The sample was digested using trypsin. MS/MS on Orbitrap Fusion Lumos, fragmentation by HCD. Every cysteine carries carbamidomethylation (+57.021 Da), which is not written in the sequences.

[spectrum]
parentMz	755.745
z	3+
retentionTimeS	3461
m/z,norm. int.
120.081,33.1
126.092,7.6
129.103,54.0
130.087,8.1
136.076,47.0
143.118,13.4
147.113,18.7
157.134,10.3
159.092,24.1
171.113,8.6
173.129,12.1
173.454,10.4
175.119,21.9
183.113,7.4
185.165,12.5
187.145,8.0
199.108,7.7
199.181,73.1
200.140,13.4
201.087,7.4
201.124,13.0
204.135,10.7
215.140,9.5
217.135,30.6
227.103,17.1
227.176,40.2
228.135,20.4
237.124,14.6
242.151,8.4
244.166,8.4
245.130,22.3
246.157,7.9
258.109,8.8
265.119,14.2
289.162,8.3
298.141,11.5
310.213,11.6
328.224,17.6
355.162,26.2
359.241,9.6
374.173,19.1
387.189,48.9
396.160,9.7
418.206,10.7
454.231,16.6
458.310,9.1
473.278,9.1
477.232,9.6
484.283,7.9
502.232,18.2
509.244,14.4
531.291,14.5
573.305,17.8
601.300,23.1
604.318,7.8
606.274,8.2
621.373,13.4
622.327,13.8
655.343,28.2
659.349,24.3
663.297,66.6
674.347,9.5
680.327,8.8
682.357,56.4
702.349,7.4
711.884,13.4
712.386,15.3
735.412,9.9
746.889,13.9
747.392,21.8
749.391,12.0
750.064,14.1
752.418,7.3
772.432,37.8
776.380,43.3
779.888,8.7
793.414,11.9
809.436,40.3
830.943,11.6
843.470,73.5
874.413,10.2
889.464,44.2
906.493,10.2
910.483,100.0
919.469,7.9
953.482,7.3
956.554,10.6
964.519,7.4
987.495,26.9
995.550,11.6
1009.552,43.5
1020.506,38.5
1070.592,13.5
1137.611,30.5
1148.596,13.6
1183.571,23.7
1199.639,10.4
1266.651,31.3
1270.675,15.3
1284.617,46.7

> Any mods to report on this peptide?
No, none to report.

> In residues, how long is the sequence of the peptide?
20 residues in total.

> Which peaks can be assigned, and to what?
175.119 = y1, 289.162 = y2, 418.206 = y3, 531.291 = y4, 655.343 = b6, 659.349 = y5, 711.884 = b13²⁺, 712.386 = b13²⁺ iso1, 750.064 = precursor-NH3³⁺, 772.432 = y6, 843.470 = y7, 956.554 = y8, 995.550 = b9, 1070.592 = y9, 1199.639 = y10, 1270.675 = y11

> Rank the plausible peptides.
KPDKDAQLVAENIALQLENR
Estimated probability: 99%

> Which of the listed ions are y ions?
y1, y2, y3, y4, y5, y6, y7, y8, y9, y10 and y11.

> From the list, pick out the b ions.
b6, b9 and b13.